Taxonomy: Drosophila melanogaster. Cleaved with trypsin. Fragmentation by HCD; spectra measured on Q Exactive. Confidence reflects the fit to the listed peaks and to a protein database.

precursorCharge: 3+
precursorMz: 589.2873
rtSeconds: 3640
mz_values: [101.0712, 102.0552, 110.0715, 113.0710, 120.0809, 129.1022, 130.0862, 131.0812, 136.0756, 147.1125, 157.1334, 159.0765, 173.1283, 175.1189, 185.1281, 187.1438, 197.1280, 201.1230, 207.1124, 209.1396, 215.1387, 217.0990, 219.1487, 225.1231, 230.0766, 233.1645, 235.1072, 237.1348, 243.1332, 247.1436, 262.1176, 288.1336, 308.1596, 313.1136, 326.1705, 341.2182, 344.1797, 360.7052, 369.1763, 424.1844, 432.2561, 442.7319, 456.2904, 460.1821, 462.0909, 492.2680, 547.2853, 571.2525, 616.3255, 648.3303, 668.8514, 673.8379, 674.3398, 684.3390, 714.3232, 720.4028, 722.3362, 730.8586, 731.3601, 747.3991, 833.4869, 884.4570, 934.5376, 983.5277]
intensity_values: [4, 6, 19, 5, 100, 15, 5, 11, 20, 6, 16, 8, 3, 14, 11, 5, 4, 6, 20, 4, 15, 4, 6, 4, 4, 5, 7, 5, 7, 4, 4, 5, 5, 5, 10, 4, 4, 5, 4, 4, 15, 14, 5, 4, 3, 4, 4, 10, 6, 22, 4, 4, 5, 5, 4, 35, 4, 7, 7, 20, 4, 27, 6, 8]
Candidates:
#1 ASFNDTFVHVTDLSGR (prob. 99%)
Theoretical neutral mass: 1764.8431 Da
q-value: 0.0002
From protein: Small ribosomal subunit protein uS11A (RpS14a, C0HKA0)
Peptide ends: one end was not made by the enzyme
Ion assignments:
- 120.0809: immonium F
- 884.4570: y8
- 648.3303: y6
- 207.1124: SF-CO internal
- 747.3991: y7
- 110.0715: immonium H
- 432.2561: y4
- 442.7319: y8++
- 175.1189: y1
- 131.0812: a2
- 159.0765: b2
- 983.5277: y9
- 731.3601: y13++ isotope
- 730.8586: y13++
- 235.1072: SF internal
- 219.1487: FV-CO internal
- 616.3255: y11++
- 201.1230: VT internal
- 237.1348: VH internal
- 674.3398: y12++ isotope
- 288.1336: b3-H2O
- 673.8379: y12++
- 492.2680: y9++
- 547.2853: y5
- 217.0990: SF-H2O internal
- 230.0766: ND internal
- 209.1396: VH-CO internal
- 262.1176: FN internal
- 247.1436: FV internal
- 173.1283: VT-CO internal